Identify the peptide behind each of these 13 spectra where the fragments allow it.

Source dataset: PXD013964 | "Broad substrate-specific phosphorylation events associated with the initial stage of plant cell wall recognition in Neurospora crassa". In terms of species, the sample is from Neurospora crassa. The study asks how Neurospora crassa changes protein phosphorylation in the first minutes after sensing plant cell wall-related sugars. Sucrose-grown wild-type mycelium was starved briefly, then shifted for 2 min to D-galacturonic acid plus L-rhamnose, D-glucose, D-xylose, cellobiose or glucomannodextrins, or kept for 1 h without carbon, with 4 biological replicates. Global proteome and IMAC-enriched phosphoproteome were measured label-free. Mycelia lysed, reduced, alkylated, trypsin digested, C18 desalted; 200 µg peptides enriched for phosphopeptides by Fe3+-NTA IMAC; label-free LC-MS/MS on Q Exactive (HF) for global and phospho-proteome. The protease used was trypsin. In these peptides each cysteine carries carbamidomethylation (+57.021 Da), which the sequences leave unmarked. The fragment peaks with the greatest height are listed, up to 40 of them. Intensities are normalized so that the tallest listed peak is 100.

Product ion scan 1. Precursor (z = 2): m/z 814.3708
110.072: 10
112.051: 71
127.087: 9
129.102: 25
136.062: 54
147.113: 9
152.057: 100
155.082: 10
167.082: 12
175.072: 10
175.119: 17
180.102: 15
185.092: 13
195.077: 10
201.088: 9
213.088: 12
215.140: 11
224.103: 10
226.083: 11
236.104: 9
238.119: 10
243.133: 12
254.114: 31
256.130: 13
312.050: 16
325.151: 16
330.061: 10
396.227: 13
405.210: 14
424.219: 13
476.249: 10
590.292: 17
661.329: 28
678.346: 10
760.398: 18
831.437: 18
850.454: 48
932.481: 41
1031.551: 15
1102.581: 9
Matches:
1) SSS[Phospho]PSAVTAVANANGSK, 0.85
2) SSSPS[Phospho]AVTAVANANGSK, 0.15
The peaks do not settle the modification site.
Calculated monoisotopic mass: 1626.7250 Da; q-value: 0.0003; Protein match: Tubulin folding cofactor C (NCU02254, V5IKG7); Residues whose order the peaks leave open: S3-S5, N14-S16
Assignments for the leading candidate: {"y1-H2O": 129.102, "y1": 147.113, "b2": 175.072, "internal PSA-H2O": 238.119, "internal PSA": 256.130, "y4": 405.210, "y5": 476.249, "y6": 590.292, "y7": 661.329, "y15-H3PO4^2": 678.346, "y8": 760.398, "y9": 831.437, "y10": 932.481, "y11": 1031.551, "y12": 1102.581}

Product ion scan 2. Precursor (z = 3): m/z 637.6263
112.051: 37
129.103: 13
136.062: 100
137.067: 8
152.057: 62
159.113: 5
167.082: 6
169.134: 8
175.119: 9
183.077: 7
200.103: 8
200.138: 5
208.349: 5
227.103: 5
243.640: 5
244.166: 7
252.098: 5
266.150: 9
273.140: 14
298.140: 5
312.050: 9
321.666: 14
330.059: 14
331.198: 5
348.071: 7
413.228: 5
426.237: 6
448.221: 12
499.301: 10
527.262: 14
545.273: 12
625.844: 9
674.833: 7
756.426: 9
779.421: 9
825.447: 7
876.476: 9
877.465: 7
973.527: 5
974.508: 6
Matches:
1) AQS[Phospho]PVPEAKS[Phospho]PTVQSPK, 0.90
Calculated monoisotopic mass: 1909.8588 Da; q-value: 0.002; Protein match: S-adenosyl-L-methionine-dependent methyltransferase (NCU05832, V5IMW3); Residues whose order the peaks leave open: A1-Q2, S3-V5, P6-S10, P11-Q14, P16-K17
Assignments: {"y1-H2O": 129.103, "b2-NH3": 183.077, "b2": 200.103, "y2": 244.166, "y3": 331.198, "y8-H3PO4^2": 413.228, "y12-H3PO4^2": 625.844, "y12^2": 674.833, "y7": 756.426, "y8-H3PO4": 825.447}

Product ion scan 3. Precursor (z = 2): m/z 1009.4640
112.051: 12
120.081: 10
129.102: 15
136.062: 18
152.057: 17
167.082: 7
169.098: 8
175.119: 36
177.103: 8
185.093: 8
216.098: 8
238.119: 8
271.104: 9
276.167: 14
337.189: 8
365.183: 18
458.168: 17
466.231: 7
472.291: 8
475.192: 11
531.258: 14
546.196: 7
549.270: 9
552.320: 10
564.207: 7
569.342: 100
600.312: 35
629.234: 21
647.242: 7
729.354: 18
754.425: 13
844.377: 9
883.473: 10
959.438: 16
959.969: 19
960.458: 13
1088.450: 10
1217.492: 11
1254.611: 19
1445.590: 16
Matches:
1) [Gln->pyro-Glu]-QLT[Phospho]GTTVNQEEGQPPVTR, 0.80
2) [Gln->pyro-Glu]-QLTGT[Phospho]TVNQEEGQPPVTR, 0.15
The peaks do not settle the modification site.
Protein match: Phospholipid-transporting ATPase (NCU03592, Q7S7W1)
Assignments for the leading candidate: {"y1": 175.119, "y2": 276.167, "b4-H3PO4": 365.183, "b5-H3PO4": 466.231, "y4": 472.291, "b5-H2O": 546.196, "y5-NH3": 552.320, "b5": 564.207, "y5": 569.342, "b6-H2O": 647.242, "y7": 754.425, "y8": 883.473, "y11": 1254.611}

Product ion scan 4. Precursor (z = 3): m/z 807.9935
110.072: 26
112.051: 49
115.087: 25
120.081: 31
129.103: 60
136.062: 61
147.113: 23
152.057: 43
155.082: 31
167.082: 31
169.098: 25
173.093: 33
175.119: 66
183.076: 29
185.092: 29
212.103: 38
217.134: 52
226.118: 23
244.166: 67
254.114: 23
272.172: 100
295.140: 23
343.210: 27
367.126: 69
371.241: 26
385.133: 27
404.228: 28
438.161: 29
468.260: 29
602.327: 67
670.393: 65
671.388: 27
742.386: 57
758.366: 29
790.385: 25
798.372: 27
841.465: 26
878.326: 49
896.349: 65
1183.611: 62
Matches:
1) EASDAAT[Phospho]DDETDDQAHGELVPR, 0.25
2) EASDAATDDET[Phospho]DDQAHGELVPR, 0.20
3) EAS[Phospho]DAATDDETDDQAHGELVPR, 0.15
The peaks do not settle the modification site.
Assignments for the leading candidate: {"imm(H)": 110.072, "a2": 173.093, "y1": 175.119, "b2-H2O": 183.076, "y2": 272.172, "y3": 371.241, "b4-H2O": 385.133, "y7^2": 404.228, "y6": 670.393}

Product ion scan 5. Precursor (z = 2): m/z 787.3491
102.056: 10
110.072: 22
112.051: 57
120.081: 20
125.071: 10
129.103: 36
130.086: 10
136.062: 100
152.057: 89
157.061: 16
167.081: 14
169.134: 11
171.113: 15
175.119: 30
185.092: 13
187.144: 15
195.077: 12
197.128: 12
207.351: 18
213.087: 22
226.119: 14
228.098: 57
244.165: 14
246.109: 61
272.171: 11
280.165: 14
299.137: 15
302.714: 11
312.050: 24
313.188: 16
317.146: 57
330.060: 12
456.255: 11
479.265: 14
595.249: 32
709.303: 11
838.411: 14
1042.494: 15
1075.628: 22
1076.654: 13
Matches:
1) SSAAVGFGSGSAPSS[Phospho]PK, 0.80
2) SSAAVGFGSGSAPS[Phospho]SPK, 0.10
The peaks do not settle the modification site.
Protein match: Transcription initiation factor TFIID subunit 2 (NCU02052, V5IP24)
Assignments for the leading candidate: {"imm(F)": 120.081, "y1-H2O": 129.103, "y1-NH3": 130.086, "b2-H2O": 157.061, "b3-H2O": 228.098, "y2": 244.165, "b3": 246.109, "b4-H2O": 299.137, "y3-H3PO4": 313.188, "b4": 317.146, "y5": 595.249}

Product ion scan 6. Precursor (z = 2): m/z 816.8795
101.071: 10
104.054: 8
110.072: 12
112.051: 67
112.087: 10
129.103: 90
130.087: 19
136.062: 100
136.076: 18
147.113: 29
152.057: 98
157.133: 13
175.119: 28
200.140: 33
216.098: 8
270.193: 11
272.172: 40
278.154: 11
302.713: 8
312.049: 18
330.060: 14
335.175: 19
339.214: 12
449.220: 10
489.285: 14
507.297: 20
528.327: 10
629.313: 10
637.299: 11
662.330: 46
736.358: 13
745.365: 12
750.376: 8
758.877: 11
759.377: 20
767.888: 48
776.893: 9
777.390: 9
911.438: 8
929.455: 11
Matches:
1) RLS[Phospho]SSNGTLSTNGMK, 0.40
2) RLSS[Phospho]SNGTLSTNGMK, 0.20
3) RLSSS[Phospho]NGTLSTNGMK, 0.15
4) RLSSSNGT[Phospho]LSTNGMK, 0.10
The peaks do not settle the modification site.
Protein match: Cell wall biogenesis protein Mhp1 (NCU04329, Q1K712)
Assignments for the leading candidate: {"imm(M)": 104.054, "imm(R-NH3)": 112.087, "y1-H2O": 129.103, "y1-NH3": 130.087, "y1": 147.113, "b2": 270.193, "y2": 278.154, "y3": 335.175, "b3-H3PO4": 339.214, "y4": 449.220, "b13-H3PO4^2": 629.313, "y6": 637.299, "y7": 750.376, "parent-H3PO4^2": 767.888}

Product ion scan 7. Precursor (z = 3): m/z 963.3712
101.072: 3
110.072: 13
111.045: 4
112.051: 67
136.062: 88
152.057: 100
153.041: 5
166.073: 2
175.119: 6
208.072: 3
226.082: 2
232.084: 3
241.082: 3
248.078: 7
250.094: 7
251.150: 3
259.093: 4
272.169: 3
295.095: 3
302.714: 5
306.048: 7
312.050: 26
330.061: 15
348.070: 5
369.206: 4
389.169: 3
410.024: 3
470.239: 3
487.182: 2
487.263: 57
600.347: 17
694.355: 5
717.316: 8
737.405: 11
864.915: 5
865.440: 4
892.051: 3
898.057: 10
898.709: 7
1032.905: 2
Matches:
1) DTQESRPES[Phospho]ENDS[Phospho]GDDTQHLPQSR, 0.25
2) DTQESRPES[Phospho]ENDSGDDT[Phospho]QHLPQSR, 0.05
3) DT[Phospho]QESRPESENDS[Phospho]GDDTQHLPQSR, 0.05
4) DTQESRPESENDS[Phospho]GDDT[Phospho]QHLPQSR, 0.05
The peaks do not settle the modification site.
Assignments for the leading candidate: {"imm(Q)": 101.072, "imm(H)": 110.072, "y1": 175.119, "y6^2": 369.206, "y4-NH3": 470.239, "y4": 487.263, "y5": 600.347, "b6": 717.316, "y6": 737.405}

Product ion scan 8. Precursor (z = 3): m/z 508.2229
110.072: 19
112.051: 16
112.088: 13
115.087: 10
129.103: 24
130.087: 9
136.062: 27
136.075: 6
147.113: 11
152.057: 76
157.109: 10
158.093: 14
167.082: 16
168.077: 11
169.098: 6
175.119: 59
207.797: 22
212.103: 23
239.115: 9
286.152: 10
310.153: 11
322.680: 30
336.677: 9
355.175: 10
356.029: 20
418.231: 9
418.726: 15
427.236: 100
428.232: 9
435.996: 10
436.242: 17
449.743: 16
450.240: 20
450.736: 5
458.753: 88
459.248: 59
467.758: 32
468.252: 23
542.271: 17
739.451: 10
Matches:
1) THAVPS[Phospho]PLNS[Phospho]PSR, 0.65
2) THAVPS[Phospho]PLNSPS[Phospho]R, 0.05
The peaks do not settle the modification site.
Assignments for the leading candidate: {"imm(H)": 110.072, "imm(R-NH3)": 112.088, "y1-H2O": 157.109, "y1-NH3": 158.093, "y1": 175.119, "b2": 239.115, "b3": 310.153, "b7-H3PO4^2": 336.677, "y4-H3PO4": 428.232, "b9-H3PO4^2": 450.240, "y5-H3PO4": 542.271}

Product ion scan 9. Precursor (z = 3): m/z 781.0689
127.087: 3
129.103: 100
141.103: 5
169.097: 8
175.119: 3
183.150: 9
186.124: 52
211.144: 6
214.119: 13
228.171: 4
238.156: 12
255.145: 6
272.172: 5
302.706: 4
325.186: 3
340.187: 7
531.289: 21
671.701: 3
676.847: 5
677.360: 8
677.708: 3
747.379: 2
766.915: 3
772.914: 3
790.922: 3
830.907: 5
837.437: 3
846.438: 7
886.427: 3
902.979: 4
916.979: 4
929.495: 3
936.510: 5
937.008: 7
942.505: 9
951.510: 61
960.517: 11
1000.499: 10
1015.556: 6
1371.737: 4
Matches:
1) NVKPIEPIPRPSSVT[Phospho]DATSPR, 0.40
2) NVKPIEPIPRPSS[Phospho]VTDATSPR, 0.30
3) NVKPIEPIPRPS[Phospho]SVTDATSPR, 0.15
The peaks do not settle the modification site.
Protein match: COPII coat assembly protein sec16 (sec16, Q9HEC9)
Assignments for the leading candidate: {"y1": 175.119, "internal PI-CO": 183.150, "a2": 186.124, "internal PI": 211.144, "b2": 214.119, "internal VK": 228.171, "y2-NH3": 255.145, "y2": 272.172, "b3-NH3": 325.186, "internal PIE": 340.187, "y5": 531.289, "y13-H3PO4^2": 676.847, "y15^2": 830.907, "y16-H3PO4^2": 846.438, "y16-H2O^2": 886.427, "y17-H3PO4^2": 902.979, "y18-H3PO4^2": 951.510, "y18^2": 1000.499, "y19-H3PO4^2": 1015.556}

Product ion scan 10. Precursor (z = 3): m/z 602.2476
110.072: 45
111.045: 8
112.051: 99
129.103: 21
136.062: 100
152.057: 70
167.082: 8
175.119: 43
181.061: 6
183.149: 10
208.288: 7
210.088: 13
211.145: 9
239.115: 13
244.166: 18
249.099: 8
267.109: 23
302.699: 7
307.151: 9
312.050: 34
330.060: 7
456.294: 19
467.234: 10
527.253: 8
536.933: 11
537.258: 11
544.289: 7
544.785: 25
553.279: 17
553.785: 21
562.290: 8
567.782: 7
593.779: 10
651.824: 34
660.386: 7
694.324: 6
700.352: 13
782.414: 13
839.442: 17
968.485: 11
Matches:
1) S[Phospho]AS[Phospho]PPASGVAGEESSRR, 0.90
Calculated monoisotopic mass: 1803.7190 Da; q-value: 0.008; Protein match: VAD-4 (vad-4, Q7RWE7); Residues whose order the peaks leave open: S1-S3, P5-A6, S7-R16
Assignments: {"y1": 175.119, "y14^3": 467.234, "y11^2": 567.782, "y13^2": 651.824, "y14^2": 700.352}

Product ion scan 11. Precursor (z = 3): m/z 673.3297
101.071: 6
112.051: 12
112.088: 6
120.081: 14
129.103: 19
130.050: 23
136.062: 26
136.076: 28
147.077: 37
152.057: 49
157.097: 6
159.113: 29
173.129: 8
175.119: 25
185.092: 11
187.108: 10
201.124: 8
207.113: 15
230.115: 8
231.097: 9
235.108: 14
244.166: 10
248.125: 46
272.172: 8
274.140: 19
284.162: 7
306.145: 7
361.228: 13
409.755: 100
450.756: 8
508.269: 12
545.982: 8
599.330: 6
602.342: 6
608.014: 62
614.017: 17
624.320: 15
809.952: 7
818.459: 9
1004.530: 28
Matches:
1) SVAS[Phospho]QNRPVT[Phospho]PPPRVPR, 0.70
2) S[Phospho]VASQNRPVT[Phospho]PPPRVPR, 0.15
The peaks do not settle the modification site.
Protein match: AMI1 protein (eat-3, Q7SDY4)
Assignments for the leading candidate: {"imm(Q)": 101.071, "imm(R-NH3)": 112.088, "a2": 159.113, "y1": 175.119, "b2": 187.108, "y2": 272.172, "y6^2": 361.228, "y7^2": 409.755}

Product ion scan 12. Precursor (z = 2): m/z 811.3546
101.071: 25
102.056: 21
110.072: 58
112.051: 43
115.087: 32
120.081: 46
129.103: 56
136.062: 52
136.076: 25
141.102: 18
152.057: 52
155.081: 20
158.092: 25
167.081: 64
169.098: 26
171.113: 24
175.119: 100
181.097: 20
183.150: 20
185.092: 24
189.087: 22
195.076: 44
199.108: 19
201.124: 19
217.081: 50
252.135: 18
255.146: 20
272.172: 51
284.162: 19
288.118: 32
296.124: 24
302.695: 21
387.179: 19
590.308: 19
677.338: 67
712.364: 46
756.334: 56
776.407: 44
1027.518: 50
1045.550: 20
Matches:
1) ISPT[Phospho]S[Phospho]SIVSGFNPR, 0.30
2) IS[Phospho]PTS[Phospho]SIVSGFNPR, 0.25
3) ISPT[Phospho]SS[Phospho]IVSGFNPR, 0.20
4) IS[Phospho]PTSS[Phospho]IVSGFNPR, 0.15
The peaks do not settle the modification site.
Protein match: Protein CASP (NCU04124, Q1K7M7)
Assignments for the leading candidate: {"imm(F)": 120.081, "y1-NH3": 158.092, "y1": 175.119, "b2": 201.124, "y2-NH3": 255.146, "y2": 272.172, "y5": 590.308, "y6": 677.338, "y7": 776.407, "y10-H3PO4": 1045.550}

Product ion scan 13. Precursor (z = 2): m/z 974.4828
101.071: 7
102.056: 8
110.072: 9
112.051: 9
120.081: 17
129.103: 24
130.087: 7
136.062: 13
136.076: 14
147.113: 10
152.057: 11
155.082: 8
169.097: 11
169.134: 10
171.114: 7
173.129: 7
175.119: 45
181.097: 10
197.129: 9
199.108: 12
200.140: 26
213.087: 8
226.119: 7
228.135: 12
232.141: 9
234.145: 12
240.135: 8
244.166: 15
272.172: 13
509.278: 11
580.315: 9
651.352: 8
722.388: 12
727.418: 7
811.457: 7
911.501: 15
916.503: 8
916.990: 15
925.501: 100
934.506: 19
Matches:
1) S[Phospho]LTGNRLSQPSPIQVDR, 0.55
2) SLTGNRLS[Phospho]QPSPIQVDR, 0.25
3) SLT[Phospho]GNRLSQPSPIQVDR, 0.05
The peaks do not settle the modification site.
Protein match: Uncharacterized protein (NCU09370, V5IQW5)
Assignments for the leading candidate: {"imm(Q)": 101.071, "y1": 175.119, "y6": 727.418, "b8-H3PO4": 811.457, "y8": 911.501, "parent-H3PO4^2": 925.501}